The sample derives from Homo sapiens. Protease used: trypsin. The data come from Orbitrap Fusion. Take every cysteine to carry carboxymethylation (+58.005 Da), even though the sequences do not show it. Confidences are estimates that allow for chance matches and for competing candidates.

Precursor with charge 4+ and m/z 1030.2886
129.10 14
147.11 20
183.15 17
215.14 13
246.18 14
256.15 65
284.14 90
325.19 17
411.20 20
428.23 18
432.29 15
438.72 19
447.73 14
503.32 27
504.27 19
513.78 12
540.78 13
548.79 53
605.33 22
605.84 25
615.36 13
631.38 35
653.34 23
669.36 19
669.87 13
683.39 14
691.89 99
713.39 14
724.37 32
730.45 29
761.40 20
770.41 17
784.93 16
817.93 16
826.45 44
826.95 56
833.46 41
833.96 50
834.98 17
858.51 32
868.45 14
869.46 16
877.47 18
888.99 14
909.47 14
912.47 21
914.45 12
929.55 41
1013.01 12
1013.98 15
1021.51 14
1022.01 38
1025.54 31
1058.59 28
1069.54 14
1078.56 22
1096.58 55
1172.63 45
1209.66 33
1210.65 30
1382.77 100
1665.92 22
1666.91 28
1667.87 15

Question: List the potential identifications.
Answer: KGAGNPQASTLALQSNITQCLLGQPWPLNEAQVQASVVK [99%]

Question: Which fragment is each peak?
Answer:
m/z 129.10: y1-H2O
m/z 147.11: y1
m/z 215.14: internal TL
m/z 246.18: y2
m/z 256.15: internal PW-CO
m/z 284.14: internal PW
m/z 325.19: internal PLN
m/z 411.20: b5-NH3
m/z 428.23: b5
m/z 432.29: y4
m/z 447.73: b10-H2O^2
m/z 503.32: y5
m/z 504.27: b11-H2O^2
m/z 548.79: b12^2
m/z 605.33: b13^2
m/z 605.84: b13^2 iso1
m/z 631.38: y6
m/z 653.34: b7
m/z 669.36: b14^2
m/z 691.89: y13^2
m/z 724.37: b8
m/z 730.45: y7
m/z 761.40: b16-NH3^2
m/z 784.93: y14^2
m/z 817.93: b17-NH3^2
m/z 826.45: b17^2
m/z 826.95: b17^2 iso1
m/z 833.46: y15^2
m/z 833.96: y15^2 iso1
m/z 858.51: y8
m/z 868.45: b18-NH3^2
m/z 912.47: b10
m/z 929.55: y9
m/z 1013.01: b20-NH3^2
m/z 1021.51: b20^2
m/z 1025.54: b11
m/z 1058.59: y10
m/z 1069.54: b21-NH3^2
m/z 1078.56: b12-H2O
m/z 1096.58: b12
m/z 1172.63: y11
m/z 1209.66: b13
m/z 1382.77: y13
m/z 1665.92: y15

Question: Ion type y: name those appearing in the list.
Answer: y1, y2, y4, y5, y6, y7, y8, y9, y10, y11, y13, y14 and y15.

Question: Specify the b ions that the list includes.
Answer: b5, b7, b8, b10, b11, b12, b13, b14, b17 and b20.

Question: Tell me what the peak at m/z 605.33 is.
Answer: m/z 605.33: b13^2, the first 13 residues (KGAGNPQASTLAL), charge 2+.

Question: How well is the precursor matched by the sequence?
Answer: Computed m/z 1030.2889, giving -0.3 ppm error.